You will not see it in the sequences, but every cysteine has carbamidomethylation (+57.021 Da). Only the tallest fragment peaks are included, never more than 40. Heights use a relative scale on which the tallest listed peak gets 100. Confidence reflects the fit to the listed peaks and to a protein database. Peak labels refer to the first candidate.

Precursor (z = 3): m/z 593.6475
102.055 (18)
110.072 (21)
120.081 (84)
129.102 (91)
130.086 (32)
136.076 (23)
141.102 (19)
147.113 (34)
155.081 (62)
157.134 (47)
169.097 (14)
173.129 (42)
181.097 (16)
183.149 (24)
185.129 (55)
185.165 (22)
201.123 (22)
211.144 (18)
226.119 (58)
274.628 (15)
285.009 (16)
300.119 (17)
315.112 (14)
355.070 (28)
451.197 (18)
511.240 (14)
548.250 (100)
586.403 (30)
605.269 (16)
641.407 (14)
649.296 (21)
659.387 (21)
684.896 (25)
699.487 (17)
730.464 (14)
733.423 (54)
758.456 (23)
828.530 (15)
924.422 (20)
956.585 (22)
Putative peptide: no confident match
Observed mass: 1777.921 Da

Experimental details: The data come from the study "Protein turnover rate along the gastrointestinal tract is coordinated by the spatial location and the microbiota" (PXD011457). organism=Mus musculus. The sample: fraction: SAX fraction pH 11. The protease used was trypsin. The fragments were produced by HCD.